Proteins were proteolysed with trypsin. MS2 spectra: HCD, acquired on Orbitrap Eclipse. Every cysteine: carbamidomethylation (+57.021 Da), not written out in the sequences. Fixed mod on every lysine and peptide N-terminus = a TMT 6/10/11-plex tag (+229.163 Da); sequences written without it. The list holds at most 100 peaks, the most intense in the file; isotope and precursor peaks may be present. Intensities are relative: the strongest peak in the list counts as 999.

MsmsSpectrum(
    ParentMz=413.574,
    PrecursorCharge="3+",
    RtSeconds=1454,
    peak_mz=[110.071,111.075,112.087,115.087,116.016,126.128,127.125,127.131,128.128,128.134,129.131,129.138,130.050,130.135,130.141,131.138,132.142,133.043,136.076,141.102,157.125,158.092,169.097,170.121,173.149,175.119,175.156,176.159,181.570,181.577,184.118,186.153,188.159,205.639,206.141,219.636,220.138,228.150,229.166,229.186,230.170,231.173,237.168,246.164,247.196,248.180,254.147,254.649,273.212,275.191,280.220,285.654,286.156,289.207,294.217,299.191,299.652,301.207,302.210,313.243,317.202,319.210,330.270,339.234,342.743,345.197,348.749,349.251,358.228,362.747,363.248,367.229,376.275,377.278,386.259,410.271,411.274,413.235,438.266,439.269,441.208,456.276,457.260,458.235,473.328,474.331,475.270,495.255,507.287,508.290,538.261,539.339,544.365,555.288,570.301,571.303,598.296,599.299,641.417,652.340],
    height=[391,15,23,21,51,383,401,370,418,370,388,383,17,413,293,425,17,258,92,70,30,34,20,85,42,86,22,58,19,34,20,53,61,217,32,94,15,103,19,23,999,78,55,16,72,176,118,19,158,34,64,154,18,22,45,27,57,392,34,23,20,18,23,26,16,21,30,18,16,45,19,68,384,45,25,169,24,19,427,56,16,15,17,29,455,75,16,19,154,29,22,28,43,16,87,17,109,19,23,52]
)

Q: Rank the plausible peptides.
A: AHCPAPK [fairly high, 95%]

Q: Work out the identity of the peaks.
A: 110.071 immonium H, 111.075 immonium H 13C, 126.128 reporter, 127.125 reporter, 127.131 reporter, 128.128 reporter, 128.134 reporter, 129.131 reporter, 129.138 reporter, 130.135 reporter, 130.141 reporter, 131.138 reporter, 132.142 reporter 13C, 133.043 immonium C(cam), 141.102 internal PA-CO, 169.097 internal PA, 219.636 b2++, 220.138 b2++ 13C, 230.170 cleaved tag, 231.173 cleaved tag 13C, 237.168 y2++, 273.212 a1, 299.652 b3++, 301.207 b1, 302.210 b1 13C, 376.275 y1, 377.278 y1 13C, 410.271 a2, 411.274 a2 13C, 438.266 b2, 439.269 b2 13C, 473.328 y2, 474.331 y2 13C, 544.365 y3, 570.301 a3, 571.303 a3 13C, 598.296 b3, 599.299 b3 13C, 641.417 y4

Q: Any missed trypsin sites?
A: No missed cleavages.